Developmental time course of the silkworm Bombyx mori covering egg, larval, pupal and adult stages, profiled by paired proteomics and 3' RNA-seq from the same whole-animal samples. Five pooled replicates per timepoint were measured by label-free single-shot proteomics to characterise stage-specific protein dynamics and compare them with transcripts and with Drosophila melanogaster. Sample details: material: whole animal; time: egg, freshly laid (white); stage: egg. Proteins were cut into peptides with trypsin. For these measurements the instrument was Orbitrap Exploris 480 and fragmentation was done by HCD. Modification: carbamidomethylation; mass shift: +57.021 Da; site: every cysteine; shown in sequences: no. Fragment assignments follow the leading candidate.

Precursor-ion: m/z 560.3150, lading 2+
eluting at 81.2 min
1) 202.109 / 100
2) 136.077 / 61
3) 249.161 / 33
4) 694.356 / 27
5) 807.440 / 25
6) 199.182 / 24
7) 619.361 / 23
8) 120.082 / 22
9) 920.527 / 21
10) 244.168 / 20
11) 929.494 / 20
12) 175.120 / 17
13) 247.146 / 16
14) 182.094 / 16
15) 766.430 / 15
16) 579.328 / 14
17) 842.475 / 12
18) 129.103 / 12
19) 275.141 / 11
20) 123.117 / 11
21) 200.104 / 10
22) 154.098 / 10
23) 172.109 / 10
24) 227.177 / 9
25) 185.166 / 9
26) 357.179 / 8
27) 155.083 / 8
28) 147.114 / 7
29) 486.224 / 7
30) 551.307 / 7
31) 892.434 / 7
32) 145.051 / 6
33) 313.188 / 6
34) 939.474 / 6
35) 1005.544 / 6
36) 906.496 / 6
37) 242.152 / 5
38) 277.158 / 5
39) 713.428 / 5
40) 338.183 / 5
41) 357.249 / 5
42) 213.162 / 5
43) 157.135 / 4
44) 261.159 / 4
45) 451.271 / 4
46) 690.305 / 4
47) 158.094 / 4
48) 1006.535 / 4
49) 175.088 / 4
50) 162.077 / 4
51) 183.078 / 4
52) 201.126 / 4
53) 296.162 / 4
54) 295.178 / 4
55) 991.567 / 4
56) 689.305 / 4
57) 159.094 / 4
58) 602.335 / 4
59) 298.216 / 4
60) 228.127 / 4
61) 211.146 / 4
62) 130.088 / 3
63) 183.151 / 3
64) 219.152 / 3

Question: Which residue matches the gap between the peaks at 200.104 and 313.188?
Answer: The step is 113.084; leucine or isoleucine (L/I) has residue mass 113.084 and matches it.

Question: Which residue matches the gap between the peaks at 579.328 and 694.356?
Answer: Spacing 115.028 -> aspartate (D), residue mass 115.027.

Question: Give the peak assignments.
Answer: 136.077 [Y immonium], 158.094 [y1-17], 172.109 [a2], 175.120 [y1], 182.094 [b2-18], 183.078 [b2-17], 200.104 [b2], 295.178 [b3-18], 296.162 [b3-17], 298.216 [int. ALL], 313.188 [b3], 338.183 [y2], 357.179 [int. LDQ], 451.271 [y3], 551.307 [precursor-18^2+], 579.328 [y4], 694.356 [y5], 807.440 [y6], 920.527 [y7], 991.567 [y8]

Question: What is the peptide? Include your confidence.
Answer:
1) QALLDQIYR: 99%